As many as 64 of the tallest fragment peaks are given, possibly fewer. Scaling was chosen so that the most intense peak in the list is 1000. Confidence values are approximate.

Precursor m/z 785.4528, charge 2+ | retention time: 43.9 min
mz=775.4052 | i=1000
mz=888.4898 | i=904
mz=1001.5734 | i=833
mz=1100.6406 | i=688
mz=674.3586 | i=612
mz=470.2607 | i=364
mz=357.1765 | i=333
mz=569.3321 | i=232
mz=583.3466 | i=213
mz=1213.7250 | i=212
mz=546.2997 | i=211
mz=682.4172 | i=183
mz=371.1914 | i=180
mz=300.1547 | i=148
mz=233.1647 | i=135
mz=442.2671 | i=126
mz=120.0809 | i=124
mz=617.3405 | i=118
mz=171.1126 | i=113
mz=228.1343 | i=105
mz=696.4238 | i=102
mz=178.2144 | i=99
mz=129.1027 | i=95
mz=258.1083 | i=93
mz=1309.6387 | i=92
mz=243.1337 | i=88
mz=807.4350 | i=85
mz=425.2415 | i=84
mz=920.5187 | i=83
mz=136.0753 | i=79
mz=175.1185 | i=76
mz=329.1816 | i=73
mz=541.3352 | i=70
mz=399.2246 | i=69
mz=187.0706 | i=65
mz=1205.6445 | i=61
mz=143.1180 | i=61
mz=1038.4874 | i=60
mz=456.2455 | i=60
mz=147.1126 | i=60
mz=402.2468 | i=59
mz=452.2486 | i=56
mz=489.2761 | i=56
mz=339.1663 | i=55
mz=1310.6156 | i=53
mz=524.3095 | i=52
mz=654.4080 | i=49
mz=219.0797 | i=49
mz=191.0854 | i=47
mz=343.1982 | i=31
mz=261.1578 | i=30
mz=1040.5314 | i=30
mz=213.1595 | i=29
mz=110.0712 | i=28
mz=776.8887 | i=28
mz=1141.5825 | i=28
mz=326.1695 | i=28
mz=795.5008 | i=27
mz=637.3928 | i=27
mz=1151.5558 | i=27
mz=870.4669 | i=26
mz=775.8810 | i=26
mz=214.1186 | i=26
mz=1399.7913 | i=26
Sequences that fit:
  VAGEIVLITGAGSGLGR, probability 99%
PTMs: none
Share of listed intensity explained: 79%
Cleavages seen: 13 of 16
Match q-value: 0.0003
Cleavage: one end was not made by the enzyme
Residues whose order the peaks leave open: V1-A2, G14-G16
Fragment annotation:
mz=775.4052 | i=1000 | annotation=y9
mz=888.4898 | i=904 | annotation=y10
mz=1001.5734 | i=833 | annotation=y11
mz=1100.6406 | i=688 | annotation=y12
mz=674.3586 | i=612 | annotation=y8
mz=470.2607 | i=364 | annotation=b5
mz=357.1765 | i=333 | annotation=b4
mz=569.3321 | i=232 | annotation=b6
mz=583.3466 | i=213 | annotation=unknown
mz=1213.7250 | i=212 | annotation=y13
mz=546.2997 | i=211 | annotation=y6
mz=682.4172 | i=183 | annotation=b7
mz=371.1914 | i=180 | annotation=internal AGEI
mz=300.1547 | i=148 | annotation=internal GEI
mz=233.1647 | i=135 | annotation=unknown
mz=442.2671 | i=126 | annotation=a5
mz=120.0809 | i=124 | annotation=unknown
mz=617.3405 | i=118 | annotation=y7
mz=171.1126 | i=113 | annotation=b2
mz=228.1343 | i=105 | annotation=b3
mz=696.4238 | i=102 | annotation=unknown
mz=178.2144 | i=99 | annotation=unknown
mz=129.1027 | i=95 | annotation=unknown
mz=258.1083 | i=93 | annotation=internal AGE
mz=1309.6387 | i=92 | annotation=unknown
mz=243.1337 | i=88 | annotation=internal EI
mz=807.4350 | i=85 | annotation=unknown
mz=425.2415 | i=84 | annotation=unknown
mz=920.5187 | i=83 | annotation=unknown
mz=136.0753 | i=79 | annotation=unknown
mz=175.1185 | i=76 | annotation=y1
mz=329.1816 | i=73 | annotation=a4
mz=541.3352 | i=70 | annotation=a6
mz=399.2246 | i=69 | annotation=internal GEIV
mz=187.0706 | i=65 | annotation=internal GE
mz=1205.6445 | i=61 | annotation=unknown
mz=143.1180 | i=61 | annotation=a2
mz=1038.4874 | i=60 | annotation=unknown
mz=456.2455 | i=60 | annotation=unknown
mz=147.1126 | i=60 | annotation=unknown
mz=402.2468 | i=59 | annotation=y4
mz=452.2486 | i=56 | annotation=b5-H2O
mz=489.2761 | i=56 | annotation=y5
mz=339.1663 | i=55 | annotation=b4-H2O
mz=1310.6156 | i=53 | annotation=unknown
mz=524.3095 | i=52 | annotation=unknown
mz=654.4080 | i=49 | annotation=unknown
mz=219.0797 | i=49 | annotation=unknown
mz=191.0854 | i=47 | annotation=unknown
mz=343.1982 | i=31 | annotation=internal ITGA
mz=261.1578 | i=30 | annotation=unknown
mz=1040.5314 | i=30 | annotation=unknown
mz=213.1595 | i=29 | annotation=internal IV
mz=110.0712 | i=28 | annotation=unknown
mz=776.8887 | i=28 | annotation=unknown
mz=1141.5825 | i=28 | annotation=unknown
mz=326.1695 | i=28 | annotation=unknown
mz=795.5008 | i=27 | annotation=b8
mz=637.3928 | i=27 | annotation=unknown
mz=1151.5558 | i=27 | annotation=unknown
mz=870.4669 | i=26 | annotation=unknown
mz=775.8810 | i=26 | annotation=unknown
mz=214.1186 | i=26 | annotation=unknown
mz=1399.7913 | i=26 | annotation=y15

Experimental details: Experimental condition: run type: standard; material: synthetic tryptic peptide pool. How were the spectra acquired? On Orbitrap Fusion ETD, using HCD. Material: synthetic peptides.